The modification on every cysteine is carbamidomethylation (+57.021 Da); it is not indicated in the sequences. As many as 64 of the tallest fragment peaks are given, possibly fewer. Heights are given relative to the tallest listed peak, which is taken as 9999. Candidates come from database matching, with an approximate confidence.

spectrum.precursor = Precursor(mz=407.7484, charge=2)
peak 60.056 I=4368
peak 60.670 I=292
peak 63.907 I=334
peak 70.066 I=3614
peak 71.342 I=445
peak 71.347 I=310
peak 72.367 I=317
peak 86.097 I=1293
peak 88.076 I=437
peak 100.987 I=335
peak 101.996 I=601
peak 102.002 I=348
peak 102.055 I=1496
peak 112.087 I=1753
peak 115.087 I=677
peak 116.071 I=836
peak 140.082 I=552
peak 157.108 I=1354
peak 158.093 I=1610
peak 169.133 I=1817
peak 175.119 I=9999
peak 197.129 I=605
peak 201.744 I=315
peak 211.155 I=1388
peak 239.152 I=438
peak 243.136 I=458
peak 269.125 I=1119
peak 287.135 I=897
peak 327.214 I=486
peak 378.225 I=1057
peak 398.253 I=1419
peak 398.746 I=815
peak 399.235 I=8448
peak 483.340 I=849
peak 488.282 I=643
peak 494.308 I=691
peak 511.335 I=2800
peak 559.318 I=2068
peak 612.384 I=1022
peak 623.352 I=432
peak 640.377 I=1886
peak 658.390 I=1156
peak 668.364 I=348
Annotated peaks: 175.119 (y1 +R); 488.282 (y4 +ALE); 559.318 (y5 +A); 658.390 (y6 +V); 327.214 (b3 +RVA); 398.253 (b4 +A); 511.335 (b5 +L); 640.377 (b6 +E); 157.108 (y1-H2O); 158.093 (y1-NH3); 287.135 (y2-NH3); 239.152 (b2-NH3); 494.308 (b5-NH3); 623.352 (b6-NH3); 483.340 (a5); 612.384 (a6); 398.746 (prec-H2O++); 399.235 (prec-NH3++); 243.136 (LE internal); 86.097 (imm. L/I); 102.055 (imm. E); 112.087 (imm. R-NH3)
Assignment: RVAALER (confident, 99%)
PTMs: none; Mass error: +0.2 ppm; Matched intensity: 68%; Bond coverage: 6 of 6; Protein's organism: Bacillus atrophaeus

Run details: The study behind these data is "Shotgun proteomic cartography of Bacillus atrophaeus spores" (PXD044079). The analysed material came from Bacillus atrophaeus ATCC 9372. Sample details: strain: ATCC 9372; material: spores; extract: SDS-PAGE single band, trypsin digest. Peptides were generated by digestion with trypsin. Instrument | Q Exactive HF.